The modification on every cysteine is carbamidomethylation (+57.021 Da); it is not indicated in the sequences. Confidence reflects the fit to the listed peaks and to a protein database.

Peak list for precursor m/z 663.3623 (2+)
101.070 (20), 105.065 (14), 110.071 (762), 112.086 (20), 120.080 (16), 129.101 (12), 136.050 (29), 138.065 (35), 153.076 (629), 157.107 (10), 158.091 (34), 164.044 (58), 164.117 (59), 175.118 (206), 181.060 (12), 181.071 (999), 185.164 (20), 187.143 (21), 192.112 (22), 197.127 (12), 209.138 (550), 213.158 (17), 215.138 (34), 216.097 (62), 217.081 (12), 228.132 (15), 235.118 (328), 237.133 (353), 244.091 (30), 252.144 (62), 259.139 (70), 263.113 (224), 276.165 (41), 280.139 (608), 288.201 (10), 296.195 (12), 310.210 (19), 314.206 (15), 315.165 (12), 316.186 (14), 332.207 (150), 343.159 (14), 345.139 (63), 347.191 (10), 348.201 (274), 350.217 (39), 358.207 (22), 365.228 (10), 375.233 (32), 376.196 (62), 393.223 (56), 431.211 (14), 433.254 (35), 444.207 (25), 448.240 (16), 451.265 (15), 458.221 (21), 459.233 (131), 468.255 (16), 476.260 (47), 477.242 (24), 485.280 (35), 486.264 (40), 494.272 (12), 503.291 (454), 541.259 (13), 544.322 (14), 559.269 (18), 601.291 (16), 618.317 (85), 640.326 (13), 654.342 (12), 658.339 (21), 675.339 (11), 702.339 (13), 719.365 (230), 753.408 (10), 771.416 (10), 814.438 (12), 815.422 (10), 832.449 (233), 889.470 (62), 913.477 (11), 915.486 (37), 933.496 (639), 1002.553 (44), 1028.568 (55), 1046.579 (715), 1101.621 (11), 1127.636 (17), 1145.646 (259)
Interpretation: (carb)-HVLTLTDQVTR (confidence 0.99)
Modified residues: carbamylation on the N-terminus
Monoisotopic mass: 1324.7099 Da
Bonds covered: 10 of 10
Source protein: Integrin beta-3 (ITGB3, P05106)
Protein's organism: Homo sapiens
Ion assignments: b1 181.071, immonium H 110.071, y9 1046.579, y8 933.496, a1 153.076, b2 280.139, y4 503.291, y10 1145.646, y7 832.449, y6 719.365, y1 175.118, y5 618.317, y2-NH3 259.139, int(TDQ) 345.139, int(DQ-CO) 216.097, a2 252.144, b3 393.223, y9-H2O 1028.568, b4-H2O 476.260, y2 276.165, y4-NH3 486.264, y8-H2O 915.486, y4-H2O 485.280, int(LT) 215.138, y1-NH3 158.091, y3 375.233, int(DQ) 244.091, int(TDQV) 444.207, y3-NH3 358.207, int(LT-CO) 187.143, int(LTDQ) 458.221, int(VL-CO) 185.164, immonium R-NH3 112.086, immonium Q 101.070, int(VL) 213.158, y10-H2O 1127.636, y5-NH3 601.291, int(VLT) 314.206, int(QV) 228.132, int(TLTD) 431.211, int(DQV) 343.159, int(TLT) 316.186, y6-NH3 702.339, int(TD) 217.081, int(LT-H2O) 197.127, b4 494.272, int(VLT-H2O) 296.195, y7-H2O 814.438, y7-NH3 815.422, a3 365.228, y1-H2O 157.107

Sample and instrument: Origin (species): Homo sapiens. Enzymatic digestion was performed using trypsin. Ions fragmented via HCD.